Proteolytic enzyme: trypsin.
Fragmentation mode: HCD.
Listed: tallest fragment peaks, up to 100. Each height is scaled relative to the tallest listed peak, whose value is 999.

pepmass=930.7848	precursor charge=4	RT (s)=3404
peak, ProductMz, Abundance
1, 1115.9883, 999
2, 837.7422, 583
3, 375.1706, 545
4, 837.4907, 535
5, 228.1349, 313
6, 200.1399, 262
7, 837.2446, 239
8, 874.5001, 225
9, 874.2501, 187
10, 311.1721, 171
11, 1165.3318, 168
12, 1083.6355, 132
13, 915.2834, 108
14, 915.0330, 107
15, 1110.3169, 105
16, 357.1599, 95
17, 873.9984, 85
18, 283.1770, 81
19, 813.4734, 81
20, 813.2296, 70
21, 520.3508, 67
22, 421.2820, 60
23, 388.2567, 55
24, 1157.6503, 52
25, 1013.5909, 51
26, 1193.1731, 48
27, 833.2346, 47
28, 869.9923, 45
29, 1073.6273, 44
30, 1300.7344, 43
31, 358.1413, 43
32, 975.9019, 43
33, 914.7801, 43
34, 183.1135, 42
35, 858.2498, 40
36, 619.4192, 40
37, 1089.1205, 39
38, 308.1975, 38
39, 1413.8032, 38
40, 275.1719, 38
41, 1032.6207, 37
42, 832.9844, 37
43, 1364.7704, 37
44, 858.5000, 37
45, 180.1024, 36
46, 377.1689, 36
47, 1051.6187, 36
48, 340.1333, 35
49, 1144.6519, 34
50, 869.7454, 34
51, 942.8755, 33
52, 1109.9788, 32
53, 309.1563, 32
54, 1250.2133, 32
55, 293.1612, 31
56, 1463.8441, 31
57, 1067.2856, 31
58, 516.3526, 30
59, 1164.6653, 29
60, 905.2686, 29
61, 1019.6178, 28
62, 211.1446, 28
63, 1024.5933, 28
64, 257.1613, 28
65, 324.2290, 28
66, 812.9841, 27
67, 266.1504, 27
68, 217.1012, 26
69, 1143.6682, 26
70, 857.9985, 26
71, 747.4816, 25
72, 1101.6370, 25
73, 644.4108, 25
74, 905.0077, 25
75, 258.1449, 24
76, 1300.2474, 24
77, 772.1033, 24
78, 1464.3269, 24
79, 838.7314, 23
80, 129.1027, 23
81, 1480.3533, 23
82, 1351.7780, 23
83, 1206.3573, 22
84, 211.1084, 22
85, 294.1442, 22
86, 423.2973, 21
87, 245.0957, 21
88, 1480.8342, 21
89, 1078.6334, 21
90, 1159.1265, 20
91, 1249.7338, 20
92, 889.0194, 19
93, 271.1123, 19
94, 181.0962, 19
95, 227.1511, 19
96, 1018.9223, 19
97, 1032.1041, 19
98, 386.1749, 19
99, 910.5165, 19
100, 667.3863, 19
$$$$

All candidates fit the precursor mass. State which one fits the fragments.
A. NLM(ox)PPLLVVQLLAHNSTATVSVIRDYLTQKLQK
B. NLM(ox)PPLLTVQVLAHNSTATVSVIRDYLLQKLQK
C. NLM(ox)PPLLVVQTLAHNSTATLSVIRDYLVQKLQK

It's C: NLM(ox)PPLLVVQTLAHNSTATLSVIRDYLVQKLQK.

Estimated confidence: 90%
Fragment ions: 129.1027 [y1-H2O] | 200.1399 [a2] | 211.1084 [b2-NH3] | 228.1349 [b2] | 257.1613 [y2-H2O] | 258.1449 [y2-NH3] | 275.1719 [y2] | 308.1975 [internal PPL] | 311.1721 [b3-CH4SO] | 324.2290 [internal PLL] | 357.1599 [b3-H2O] | 358.1413 [b3-NH3] | 375.1706 [b3] | 388.2567 [y3] | 421.2820 [internal PPLL] | 423.2973 [internal PLLV] | 516.3526 [y4] | 520.3508 [internal PPLLV] | 619.4192 [internal PPLLVV] | 644.4108 [y5] | 772.1033 [y20+++] | 837.2446 [y30++++] | 837.4907 [y30++++ isotope] | 837.7422 [y30++++ 2nd isotope] | 873.9984 [y31++++] | 874.2501 [y31++++ isotope] | 874.5001 [y31++++ 2nd isotope] | 914.7801 [p-CH4SO++++] | 915.0330 [p-CH4SO++++ isotope] | 915.2834 [p-CH4SO++++ 2nd isotope] | 942.8755 [y25+++] | 975.9019 [y26+++] | 1013.5909 [y27+++] | 1019.6178 [y8] | 1032.1041 [y18++] | 1083.6355 [y29+++] | 1089.1205 [y19++] | 1115.9883 [y30+++] | 1157.6503 [y20++] | 1159.1265 [b22++] | 1193.1731 [y21++] | 1300.2474 [y23++] | 1413.8032 [y25++]